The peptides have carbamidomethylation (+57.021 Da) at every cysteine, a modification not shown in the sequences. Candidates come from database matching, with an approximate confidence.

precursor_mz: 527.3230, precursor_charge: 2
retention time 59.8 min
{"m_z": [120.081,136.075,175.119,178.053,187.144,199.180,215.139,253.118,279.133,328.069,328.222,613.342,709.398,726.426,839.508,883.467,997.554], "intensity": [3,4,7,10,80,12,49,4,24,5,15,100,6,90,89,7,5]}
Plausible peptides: {"TLLISTLHR": "likely"}
Measured neutral mass: 1052.631 Da
Peaks accounted for: 175.119 y1 | 613.342 y5 | 726.426 y6 | 839.508 y7 | 215.139 b2 | 328.222 b3 | 709.398 y6-NH3 | 187.144 a2

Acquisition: The material is from Homo sapiens. Experimental condition: strain: HepG2; material: cell lysate; extract: anti-Flag pull-down; time: 24 h after adenovirus. The sample was digested using trypsin. Spectra were acquired by HCD fragmentation; the instrument was Orbitrap Fusion.